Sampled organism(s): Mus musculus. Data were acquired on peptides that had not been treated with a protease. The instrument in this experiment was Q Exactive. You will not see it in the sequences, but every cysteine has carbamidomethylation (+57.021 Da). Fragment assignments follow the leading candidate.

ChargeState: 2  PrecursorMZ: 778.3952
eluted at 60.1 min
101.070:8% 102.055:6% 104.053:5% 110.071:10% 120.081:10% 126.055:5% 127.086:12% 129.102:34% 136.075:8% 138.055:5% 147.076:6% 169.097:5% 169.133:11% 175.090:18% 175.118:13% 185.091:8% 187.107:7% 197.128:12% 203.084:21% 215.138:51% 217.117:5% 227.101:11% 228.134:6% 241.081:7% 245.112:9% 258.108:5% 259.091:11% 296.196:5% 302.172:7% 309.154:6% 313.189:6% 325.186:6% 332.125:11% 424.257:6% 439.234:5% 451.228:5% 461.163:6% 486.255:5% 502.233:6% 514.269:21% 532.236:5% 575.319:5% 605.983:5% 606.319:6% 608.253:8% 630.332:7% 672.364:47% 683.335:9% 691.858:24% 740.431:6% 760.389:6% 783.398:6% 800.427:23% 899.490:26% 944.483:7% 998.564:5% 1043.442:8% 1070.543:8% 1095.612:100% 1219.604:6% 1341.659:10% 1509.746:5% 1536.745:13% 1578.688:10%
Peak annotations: 175.12 (y(1)) | 575.32 (y(5)) | 672.36 (y(6)) | 800.43 (y(7)) | 899.49 (y(8)) | 998.56 (y(9)) | 1095.61 (y(10)) | 203.08 (b(2)) | 332.13 (b(3)) | 461.16 (b(4)) | 783.40 (y(7)-NH3) | 175.09 (a(2)) | 296.20 (int PVV) | 325.19 (int VQP) | 424.26 (int PVVQ) | 101.07 (imm Q) | 102.06 (imm E) | 104.05 (imm M)
Putative peptide: AMEEPVVQPSVVDR, 99%
Modified residues: none
Elemental formula: C66H110N18O23S
Calculated monoisotopic mass: 1554.7712 Da
Cleavages seen: 9 of 13
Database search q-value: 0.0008
Protein's organism: Mus musculus
Order not fixed by the main ion series: A1-M2, S10-D13